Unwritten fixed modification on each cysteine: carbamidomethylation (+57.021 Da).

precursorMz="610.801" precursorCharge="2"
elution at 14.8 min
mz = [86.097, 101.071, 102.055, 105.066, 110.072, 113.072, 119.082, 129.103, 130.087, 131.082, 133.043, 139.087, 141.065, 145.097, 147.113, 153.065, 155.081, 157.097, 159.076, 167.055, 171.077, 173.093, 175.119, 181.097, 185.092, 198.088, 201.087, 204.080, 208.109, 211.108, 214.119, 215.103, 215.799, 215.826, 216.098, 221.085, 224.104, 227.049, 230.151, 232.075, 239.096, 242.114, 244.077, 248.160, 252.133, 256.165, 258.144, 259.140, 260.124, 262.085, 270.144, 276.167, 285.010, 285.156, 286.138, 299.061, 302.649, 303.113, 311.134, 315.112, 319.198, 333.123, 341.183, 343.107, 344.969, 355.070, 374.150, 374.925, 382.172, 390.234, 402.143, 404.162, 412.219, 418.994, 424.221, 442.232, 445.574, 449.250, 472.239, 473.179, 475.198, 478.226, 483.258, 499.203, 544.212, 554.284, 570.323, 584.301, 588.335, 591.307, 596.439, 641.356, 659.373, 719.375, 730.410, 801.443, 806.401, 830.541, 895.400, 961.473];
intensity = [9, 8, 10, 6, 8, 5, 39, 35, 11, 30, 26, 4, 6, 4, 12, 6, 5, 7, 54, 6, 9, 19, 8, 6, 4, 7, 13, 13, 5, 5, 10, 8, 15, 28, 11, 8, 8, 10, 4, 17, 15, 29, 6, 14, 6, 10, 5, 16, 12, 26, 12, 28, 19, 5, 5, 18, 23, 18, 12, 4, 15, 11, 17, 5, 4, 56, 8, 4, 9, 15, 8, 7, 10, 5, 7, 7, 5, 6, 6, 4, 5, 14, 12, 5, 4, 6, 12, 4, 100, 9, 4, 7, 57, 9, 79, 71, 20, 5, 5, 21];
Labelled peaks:
| m/z | ion |
|---|---|
| 129.103 | y1-H2O |
| 130.087 | y1-NH3 |
| 131.082 | a2 |
| 133.043 | immonium C(cam) |
| 141.065 | b2-H2O |
| 147.113 | y1 |
| 159.076 | b2 |
| 214.119 | internal-AAA |
| 230.151 | y2-H2O |
| 242.114 | b3-H2O |
| 248.160 | y2 |
| 252.133 | internal-APT-H2O |
| 260.124 | b3 |
| 270.144 | internal-APT |
| 303.113 | internal-CAA |
| 315.112 | internal-ATC-H2O |
| 319.198 | y3 |
| 333.123 | internal-ATC |
| 341.183 | internal-AAPT |
| 374.150 | internal-CAAA |
| 390.234 | y4 |
| 402.143 | b4-H2O |
| 404.162 | internal-ATCA |
| 442.232 | internal-PTAAT |
| 472.239 | y10-H2O++ |
| 473.179 | b5-H2O |
| 570.323 | y6-H2O |
| 588.335 | y6 |
| 641.356 | y7-H2O |
| 659.373 | y7 |
| 730.410 | y8 |
| 801.443 | y9 |
| 961.473 | y10 |
ID: SATCAAAPTAATK
ID confidence: 99%
Share of listed intensity explained: 51%
Organism: Echinococcus multilocularis
Measured neutral mass: 1219.587 Da
Residues the ladder does not order: S1-A2, P8-T9

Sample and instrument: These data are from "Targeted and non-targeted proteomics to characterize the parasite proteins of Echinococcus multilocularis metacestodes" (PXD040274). The sample under study is from Echinococcus multilocularis. Sample details: material: metacestode vesicle tissue; method: nanoLC C18, Q Exactive, data-dependent label-free. Digestion enzyme: trypsin. These are HCD spectra.